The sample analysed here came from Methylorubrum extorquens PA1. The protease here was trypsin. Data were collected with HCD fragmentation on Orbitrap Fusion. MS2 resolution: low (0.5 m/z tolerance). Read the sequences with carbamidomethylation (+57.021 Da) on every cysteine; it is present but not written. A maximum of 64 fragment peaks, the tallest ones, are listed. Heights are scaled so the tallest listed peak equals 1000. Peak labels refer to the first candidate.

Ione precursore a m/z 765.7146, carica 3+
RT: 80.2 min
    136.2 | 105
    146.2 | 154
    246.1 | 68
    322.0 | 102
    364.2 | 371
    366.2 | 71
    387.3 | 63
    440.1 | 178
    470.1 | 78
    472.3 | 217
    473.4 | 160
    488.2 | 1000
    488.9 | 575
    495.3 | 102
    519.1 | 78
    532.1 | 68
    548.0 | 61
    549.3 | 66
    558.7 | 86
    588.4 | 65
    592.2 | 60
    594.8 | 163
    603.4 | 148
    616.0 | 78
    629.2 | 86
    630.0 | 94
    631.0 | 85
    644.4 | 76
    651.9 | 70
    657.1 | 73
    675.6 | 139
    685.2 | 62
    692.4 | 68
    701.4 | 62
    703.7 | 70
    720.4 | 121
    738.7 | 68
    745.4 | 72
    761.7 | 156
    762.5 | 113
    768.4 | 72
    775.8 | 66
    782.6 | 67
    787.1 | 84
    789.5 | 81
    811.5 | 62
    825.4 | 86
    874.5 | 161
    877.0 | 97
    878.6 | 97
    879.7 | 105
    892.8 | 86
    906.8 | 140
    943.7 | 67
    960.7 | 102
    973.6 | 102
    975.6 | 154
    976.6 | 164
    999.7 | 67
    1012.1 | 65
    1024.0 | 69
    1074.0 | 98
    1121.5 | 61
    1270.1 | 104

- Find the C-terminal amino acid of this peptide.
  That is arginine (R).

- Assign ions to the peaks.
  472.3 = y_4; 603.4 = y_5 +M; 387.3 = b_7++; 973.6 = b_9 +TV; 630.0 = b_12++ +VDA; 811.5 = b_15++ +YLS; 874.5 = y_8 or b_8; 136.2 = immonium Y

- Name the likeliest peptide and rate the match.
  VSDRISDTVVDAYLSAMPEAR (0.99)

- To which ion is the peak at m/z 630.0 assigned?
  The peak at m/z 630.0 belongs to b_12++, i.e. the first 12 residues (VSDRISDTVVDA), charge 2+.

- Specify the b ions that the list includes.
  b7, b9, b12 and b15.

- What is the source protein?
  S-adenosylmethionine synthase (metK, A9W731), residues 21 to 41.